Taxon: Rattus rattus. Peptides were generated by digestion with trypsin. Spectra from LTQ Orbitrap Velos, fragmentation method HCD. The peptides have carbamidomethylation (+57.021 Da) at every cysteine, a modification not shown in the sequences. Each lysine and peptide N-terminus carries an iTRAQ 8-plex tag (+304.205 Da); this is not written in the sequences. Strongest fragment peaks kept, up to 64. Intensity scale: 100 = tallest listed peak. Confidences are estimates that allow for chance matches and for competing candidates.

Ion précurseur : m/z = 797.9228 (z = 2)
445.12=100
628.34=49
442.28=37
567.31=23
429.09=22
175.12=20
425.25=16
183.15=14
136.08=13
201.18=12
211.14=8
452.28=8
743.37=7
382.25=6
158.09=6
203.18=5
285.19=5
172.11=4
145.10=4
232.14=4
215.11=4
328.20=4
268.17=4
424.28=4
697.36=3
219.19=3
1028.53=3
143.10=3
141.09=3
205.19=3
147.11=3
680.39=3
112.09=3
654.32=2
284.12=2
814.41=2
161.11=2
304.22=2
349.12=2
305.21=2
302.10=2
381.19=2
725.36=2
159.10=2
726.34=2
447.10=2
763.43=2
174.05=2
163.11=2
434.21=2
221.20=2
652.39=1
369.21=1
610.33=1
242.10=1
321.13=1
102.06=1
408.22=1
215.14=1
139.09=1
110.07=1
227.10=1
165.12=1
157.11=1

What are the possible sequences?
FDITADGEPLGR, probability 0.99

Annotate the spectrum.
| m/z | ion |
|---|---|
| 628.34 | y6 |
| 442.28 | y4 |
| 567.31 | b2 |
| 175.12 | y1 |
| 425.25 | y4-NH3 |
| 183.15 | internal PL-CO |
| 211.14 | internal PL |
| 452.28 | b1 |
| 743.37 | y7 |
| 158.09 | y1-NH3 |
| 232.14 | y2 |
| 215.11 | y2-NH3 |
| 328.20 | y3-NH3 |
| 268.17 | internal PLG |
| 424.28 | a1 |
| 1028.53 | y10 |
| 680.39 | b3 |
| 112.09 | imm. R-NH3 |
| 284.12 | internal GEP |
| 814.41 | y8 |
| 305.21 | tag ion |
| 302.10 | internal DGE |
| 725.36 | y7-H2O |
| 726.34 | y7-NH3 |
| 763.43 | b4-H2O |
| 652.39 | a3 |
| 610.33 | y6-H2O |
| 102.06 | imm. E |
| 215.14 | internal IT |
| 227.10 | internal EP |
| 157.11 | y1-H2O |

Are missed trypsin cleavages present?
None.